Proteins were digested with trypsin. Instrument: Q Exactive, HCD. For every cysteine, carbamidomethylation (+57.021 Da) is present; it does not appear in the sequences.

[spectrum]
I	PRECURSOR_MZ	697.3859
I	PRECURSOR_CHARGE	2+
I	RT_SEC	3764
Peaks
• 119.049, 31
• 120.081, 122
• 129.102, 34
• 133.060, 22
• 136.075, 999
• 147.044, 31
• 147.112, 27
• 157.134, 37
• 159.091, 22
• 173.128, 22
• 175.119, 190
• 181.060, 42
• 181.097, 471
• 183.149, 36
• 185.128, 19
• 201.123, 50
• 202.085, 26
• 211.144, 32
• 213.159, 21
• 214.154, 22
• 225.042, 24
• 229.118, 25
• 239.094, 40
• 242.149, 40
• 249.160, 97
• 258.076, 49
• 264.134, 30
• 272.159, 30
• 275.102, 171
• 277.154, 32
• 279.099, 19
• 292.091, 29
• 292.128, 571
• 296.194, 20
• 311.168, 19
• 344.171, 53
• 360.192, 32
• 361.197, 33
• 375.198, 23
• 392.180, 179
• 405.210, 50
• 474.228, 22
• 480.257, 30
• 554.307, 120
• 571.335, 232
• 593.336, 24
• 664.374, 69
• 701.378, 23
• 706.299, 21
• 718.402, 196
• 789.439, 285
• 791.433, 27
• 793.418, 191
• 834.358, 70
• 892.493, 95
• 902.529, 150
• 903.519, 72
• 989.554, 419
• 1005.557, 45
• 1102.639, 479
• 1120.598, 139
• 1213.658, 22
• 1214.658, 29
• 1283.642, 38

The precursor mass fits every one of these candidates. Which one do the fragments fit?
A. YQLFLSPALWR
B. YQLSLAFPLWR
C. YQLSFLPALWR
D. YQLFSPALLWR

Candidate B: YQLSLAFPLWR. The number of matched b and y ions is 6 for A, 10 for B, 7 for C and 6 for D.

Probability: 0.99
Peaks accounted for: 136.075 Imm-Y | 292.128 b(2) | 1102.639 y(9) | 989.554 y(8) | 789.439 y(6) | 571.335 y(4) | 718.402 y(5) | 175.119 y(1) | 275.102 b(2)-NH3 | 902.529 y(7) | 120.081 Imm-F | 554.307 y(4)-NH3 | 344.171 y(2)-NH3 | 201.123 internal-LS | 405.210 b(3) | 242.149 internal-QL | 157.134 internal-LA-CO | 183.149 internal-PL-CO | 361.197 y(2) | 211.144 internal-PL | 272.159 internal-SLA | 264.134 a(2) | 701.378 y(5)-NH3 | 214.154 internal-QL-CO | 173.128 internal-LS-CO | 159.091 Imm-W | 185.128 internal-LA